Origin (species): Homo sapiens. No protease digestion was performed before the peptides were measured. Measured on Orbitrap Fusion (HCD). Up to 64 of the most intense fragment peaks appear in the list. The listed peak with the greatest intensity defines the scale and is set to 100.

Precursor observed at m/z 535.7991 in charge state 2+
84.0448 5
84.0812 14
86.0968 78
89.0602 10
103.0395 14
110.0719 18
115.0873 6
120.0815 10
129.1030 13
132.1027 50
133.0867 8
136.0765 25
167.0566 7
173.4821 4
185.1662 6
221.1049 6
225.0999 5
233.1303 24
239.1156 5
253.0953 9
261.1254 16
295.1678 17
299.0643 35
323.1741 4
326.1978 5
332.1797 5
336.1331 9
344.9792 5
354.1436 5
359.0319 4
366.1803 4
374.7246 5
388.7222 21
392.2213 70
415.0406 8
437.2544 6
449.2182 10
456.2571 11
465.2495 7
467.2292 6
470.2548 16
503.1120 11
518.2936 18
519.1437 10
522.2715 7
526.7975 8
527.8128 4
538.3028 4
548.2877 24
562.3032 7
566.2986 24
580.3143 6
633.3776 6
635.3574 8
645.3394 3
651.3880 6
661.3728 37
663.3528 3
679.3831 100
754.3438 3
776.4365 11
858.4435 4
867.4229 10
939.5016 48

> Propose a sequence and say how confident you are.
VLDHTIPYL (confidence 99%)

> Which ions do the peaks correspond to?
imm. L/I = 86.0968, imm. H = 110.0719, y1 = 132.1027, imm. Y = 136.0765, a2 = 185.1662, int. HT-H2O = 221.1049, int. DH-CO = 225.0999, b4 2+ = 233.1303, int. HT = 239.1156, int. DH = 253.0953, int. PY = 261.1254, y2 = 295.1678, int. DHT-H2O = 336.1331, int. DHT = 354.1436, int. LDH = 366.1803, b7 2+ = 388.7222, y3 = 392.2213, a4 = 437.2544, b4 = 465.2495, int. LDHT = 467.2292, b8 2+ = 470.2548, p-H2O 2+ = 526.7975, a5 = 538.3028, b5-H2O = 548.2877, b5 = 566.2986, a6 = 651.3880, b6-H2O = 661.3728, b6 = 679.3831, b7 = 776.4365, y7 = 858.4435, b8 = 939.5016